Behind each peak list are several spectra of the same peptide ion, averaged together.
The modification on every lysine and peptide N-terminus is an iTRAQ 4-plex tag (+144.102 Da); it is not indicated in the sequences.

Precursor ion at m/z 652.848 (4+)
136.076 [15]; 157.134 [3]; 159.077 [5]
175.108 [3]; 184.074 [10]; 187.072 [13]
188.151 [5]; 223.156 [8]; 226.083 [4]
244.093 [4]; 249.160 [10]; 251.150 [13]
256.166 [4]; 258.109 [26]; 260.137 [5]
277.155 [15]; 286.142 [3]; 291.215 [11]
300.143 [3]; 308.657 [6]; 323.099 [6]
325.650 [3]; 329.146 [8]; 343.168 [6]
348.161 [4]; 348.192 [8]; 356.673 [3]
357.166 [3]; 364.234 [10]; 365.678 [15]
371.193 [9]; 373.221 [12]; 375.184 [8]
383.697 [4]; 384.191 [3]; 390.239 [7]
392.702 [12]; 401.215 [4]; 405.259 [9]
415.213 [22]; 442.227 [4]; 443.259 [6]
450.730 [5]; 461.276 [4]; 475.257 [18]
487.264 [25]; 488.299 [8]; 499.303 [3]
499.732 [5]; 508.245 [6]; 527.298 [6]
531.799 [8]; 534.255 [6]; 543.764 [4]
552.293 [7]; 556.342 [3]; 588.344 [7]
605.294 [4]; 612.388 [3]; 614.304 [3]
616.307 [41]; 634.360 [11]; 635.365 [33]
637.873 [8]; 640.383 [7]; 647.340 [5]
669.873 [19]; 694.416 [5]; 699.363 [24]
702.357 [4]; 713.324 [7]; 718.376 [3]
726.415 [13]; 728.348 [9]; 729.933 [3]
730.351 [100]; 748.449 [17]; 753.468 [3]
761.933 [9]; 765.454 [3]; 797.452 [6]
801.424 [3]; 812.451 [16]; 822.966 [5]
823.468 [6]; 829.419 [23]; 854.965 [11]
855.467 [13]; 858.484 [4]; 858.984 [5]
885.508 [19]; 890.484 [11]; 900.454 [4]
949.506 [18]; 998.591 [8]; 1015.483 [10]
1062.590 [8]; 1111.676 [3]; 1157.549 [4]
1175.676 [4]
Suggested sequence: DLNENVADAALYLLHIFM[+15.9949]NK, probability 99%
Matched intensity: 79%
Bond coverage: 19 of 19
Fragment annotation: {"y1+": 291.215, "y2+": 405.259, "y3+": 552.293, "y4+": 699.363, "y5+": 812.451, "y6+": 949.506, "y6++": 475.257, "y7+": 1062.590, "y7++": 531.799, "y8+": 1175.676, "y8++": 588.344, "y9++": 669.873, "y10++": 726.415, "y11++": 761.933, "y12++": 797.452, "y13++": 854.965, "y14++": 890.484, "b1+": 260.137, "b2+": 373.221, "b3+": 487.264, "b4+": 616.307, "b5+": 730.351, "b6+": 829.419, "b7+": 900.454, "b8+": 1015.483, "b10+": 1157.549, "y3-CH4SO+": 488.299, "y4-CH4SO+": 635.365, "y5-CH4SO+": 748.449, "y6-CH4SO+": 885.508, "y6-CH4SO++": 443.259, "y7-CH4SO+": 998.591, "y8-CH4SO+": 1111.676, "y8-CH4SO++": 556.342, "y9-CH4SO++": 637.873, "y10-CH4SO++": 694.416, "y11-CH4SO++": 729.933, "y12-CH4SO++": 765.454, "y13-CH4SO++": 822.966, "y14-CH4SO++": 858.484, "b5-NH3+": 713.324, "a5+": 702.357, "a6+": 801.424, "internal-AD-CO": 159.077, "internal-AD": 187.072, "internal-LH-CO": 223.156, "internal-NE-H2O": 226.083, "internal-NE": 244.093, "internal-LY-CO": 249.160, "internal-LH": 251.150, "internal-AAL": 256.166, "internal-ADA": 258.109, "internal-LY": 277.155, "internal-VAD": 286.142, "internal-ADAA": 329.146, "internal-ALY": 348.192, "internal-LLH": 364.234, "internal-DAAL": 371.193, "internal-LYL": 390.239, "internal-ALYL": 461.276, "internal-YLLH": 527.298, "imm Y": 136.076, "y13-CH4SO++ isotope": 823.468, "y13++ isotope": 855.467, "y14-CH4SO++ isotope": 858.984}

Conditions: In terms of species, the sample is from Plasmodium falciparum. Fragmentation was done with HCD.